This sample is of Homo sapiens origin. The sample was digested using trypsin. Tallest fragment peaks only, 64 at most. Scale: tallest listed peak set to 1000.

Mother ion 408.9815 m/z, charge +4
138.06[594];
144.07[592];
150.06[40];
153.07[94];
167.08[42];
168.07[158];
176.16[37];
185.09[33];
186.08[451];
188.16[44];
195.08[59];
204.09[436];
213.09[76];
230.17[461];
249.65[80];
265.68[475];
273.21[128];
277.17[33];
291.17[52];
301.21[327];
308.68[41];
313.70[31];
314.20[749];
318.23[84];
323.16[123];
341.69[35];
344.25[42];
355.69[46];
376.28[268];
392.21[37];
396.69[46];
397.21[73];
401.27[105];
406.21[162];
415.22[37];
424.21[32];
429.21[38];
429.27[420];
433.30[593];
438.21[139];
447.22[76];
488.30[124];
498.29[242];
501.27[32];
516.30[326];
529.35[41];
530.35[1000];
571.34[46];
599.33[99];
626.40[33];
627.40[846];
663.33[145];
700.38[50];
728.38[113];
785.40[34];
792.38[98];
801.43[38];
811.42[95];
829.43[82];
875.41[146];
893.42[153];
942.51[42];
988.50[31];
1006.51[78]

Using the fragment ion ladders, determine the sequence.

The neutral mass is 1631.897 Da for the 4+ precursor at m/z 408.9815.

We read the y series from the C-terminus, starting from water plus a proton (19.018):
y1 376.28: +357.26 = K(+229.16)
y2 433.30: +57.02 = G
y3 530.35: +97.05 = P
y4 627.40: +97.05 = P
Subtract the last y ion from the whole peptide (MH+): 1005.50 = residues not identified by this step

b series (read from the N-terminus; start 1.007, a proton):
b1 301.21: +300.20 = A with the terminal +229.16
b2 429.27: +128.06 = Q
b3 516.30: +87.03 = S
b4 663.33: +147.03 = M(+15.99)
b5 792.38: +129.05 = E
b6 893.42: +101.04 = T
b7 1006.51: +113.09 = L/I

Peptide matched to the spectrum: (+229.16)-AQSM(+15.99)ETLPPGK(+229.16), computed mass 1631.896 Da. Note that the steps do not separate L from I.

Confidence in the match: firm, 99%
Peaks accounted for: 230.17 is whole tag, 265.68 is y3(2+), 273.21 is a1, 301.21 is b1, 314.20 is y4(2+), 376.28 is y1, 401.27 is a2, 429.27 is b2, 433.30 is y2, 488.30 is a3, 498.29 is b3-H2O, 516.30 is b3, 530.35 is y3, 599.33 is b4-CH4SO, 627.40 is y4, 663.33 is b4, 728.38 is b5-CH4SO, 792.38 is b5, 829.43 is b6-CH4SO, 875.41 is b6-H2O, 893.42 is b6, 942.51 is b7-CH4SO, 988.50 is b7-H2O, 1006.51 is b7